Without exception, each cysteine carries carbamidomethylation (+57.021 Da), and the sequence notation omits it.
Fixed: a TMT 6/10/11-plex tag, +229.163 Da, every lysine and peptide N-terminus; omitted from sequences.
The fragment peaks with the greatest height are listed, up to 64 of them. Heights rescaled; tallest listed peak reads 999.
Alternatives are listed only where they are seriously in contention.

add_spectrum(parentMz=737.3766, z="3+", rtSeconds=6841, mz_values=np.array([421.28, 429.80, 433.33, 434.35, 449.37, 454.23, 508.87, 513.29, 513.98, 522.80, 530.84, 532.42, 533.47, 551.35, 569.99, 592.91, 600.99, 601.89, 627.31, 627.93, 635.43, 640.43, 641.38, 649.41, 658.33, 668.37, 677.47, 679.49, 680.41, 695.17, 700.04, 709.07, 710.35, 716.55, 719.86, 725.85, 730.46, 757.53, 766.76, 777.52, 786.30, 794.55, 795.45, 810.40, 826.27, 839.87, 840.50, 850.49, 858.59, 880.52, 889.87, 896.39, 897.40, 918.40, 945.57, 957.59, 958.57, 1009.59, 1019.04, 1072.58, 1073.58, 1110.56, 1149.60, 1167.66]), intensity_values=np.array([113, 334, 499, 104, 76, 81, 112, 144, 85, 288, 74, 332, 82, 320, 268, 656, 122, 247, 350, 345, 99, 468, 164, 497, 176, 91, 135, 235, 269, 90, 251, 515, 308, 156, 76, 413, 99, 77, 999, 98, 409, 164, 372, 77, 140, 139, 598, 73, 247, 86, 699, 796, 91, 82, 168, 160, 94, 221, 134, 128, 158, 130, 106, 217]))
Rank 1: LCHPCQIDYDFVGK (secure, 99%)
Calculated mass: 2209.1066 Da
Precursor error: +0.6 ppm
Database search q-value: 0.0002
Precursor neutral mass: 2209.108 Da
Fragment assignments:
- y2, 433.33
- y2 13C, 434.35
- b5²⁺, 449.37
- b6²⁺, 513.29
- y3, 532.42
- y3 13C, 533.47
- b7²⁺, 569.99
- b8²⁺, 627.31
- b3, 640.43
- b3 13C, 641.38
- y4, 679.49
- b9-H2O²⁺, 700.04
- b9²⁺, 709.07
- b10-H2O²⁺, 757.53
- b10²⁺, 766.76
- y11²⁺, 786.30
- y5, 794.55
- b11²⁺, 839.87
- b12²⁺, 889.87
- b13²⁺, 918.40
- y6, 957.59
- y6 13C, 958.57
- y7, 1072.58

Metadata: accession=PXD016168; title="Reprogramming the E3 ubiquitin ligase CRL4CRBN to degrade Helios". Species: Homo sapiens. Sample conditions: run type: fraction series; strain: Jurkat; material: cells; health: T-cell acute lymphoblastic leukemia cell line; time: 4 hours; tmt channels: vehicle (DMSO) x3, ALV1 1 µM, ALV2 1 µM; fraction: 15. The sample was digested using trypsin. Precursors were fragmented using CID; instrument: Orbitrap Fusion Lumos. MS2 resolution: low (0.5 m/z tolerance).